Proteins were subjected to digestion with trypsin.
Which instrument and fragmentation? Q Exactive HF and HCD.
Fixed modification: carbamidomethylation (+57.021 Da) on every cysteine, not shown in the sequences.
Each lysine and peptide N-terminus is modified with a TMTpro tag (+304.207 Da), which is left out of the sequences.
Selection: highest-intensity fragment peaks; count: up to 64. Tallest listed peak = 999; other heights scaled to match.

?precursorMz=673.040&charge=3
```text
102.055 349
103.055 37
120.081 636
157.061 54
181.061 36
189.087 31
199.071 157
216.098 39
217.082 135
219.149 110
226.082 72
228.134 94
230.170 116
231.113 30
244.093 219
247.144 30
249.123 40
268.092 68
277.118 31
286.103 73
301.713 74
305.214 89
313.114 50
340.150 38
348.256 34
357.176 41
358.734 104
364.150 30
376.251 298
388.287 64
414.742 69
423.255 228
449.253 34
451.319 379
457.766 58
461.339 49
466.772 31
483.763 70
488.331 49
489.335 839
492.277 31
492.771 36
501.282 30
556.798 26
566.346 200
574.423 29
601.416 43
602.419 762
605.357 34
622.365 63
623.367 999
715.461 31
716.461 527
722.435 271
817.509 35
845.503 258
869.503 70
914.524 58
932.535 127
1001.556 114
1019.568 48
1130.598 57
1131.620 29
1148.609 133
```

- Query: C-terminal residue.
  K, that is, lysine.

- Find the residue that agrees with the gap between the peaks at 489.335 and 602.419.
  Peak-to-peak difference 113.084; matches leucine or isoleucine (L/I), residue mass 113.084.

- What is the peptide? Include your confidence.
  AILNESSEFVGDK (secure, 99%)

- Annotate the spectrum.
  y1 (451.319) | y2 (566.346) | y3 (623.367) | y4 (722.435) | y5 (869.503) | b1 (376.251) | b2 (489.335) | b3 (602.419) | b4 (716.461) | b5 (845.503) | b6 (932.535) | b7 (1019.568) | b8 (1148.609) | y3-18 (605.357) | b6-18 (914.524) | b7-18 (1001.556) | b8-18 (1130.598) | a1 (348.256) | a2 (461.339) | a3 (574.423) | a5 (817.509) | internal ES-28 (189.087) | internal ES-18 (199.071) | internal NE-28 (216.098) | internal ES (217.082) | internal FV-28 (219.149) | internal NE-18 (226.082) | internal LN (228.134) | internal NE (244.093) | internal FV (247.144) | internal EF-28 (249.123) | internal EF (277.118) | internal LNE (357.176) | internal SEF (364.150) | immonium E (102.055) | immonium F (120.081) | whole tag (305.214)

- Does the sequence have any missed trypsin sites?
  No.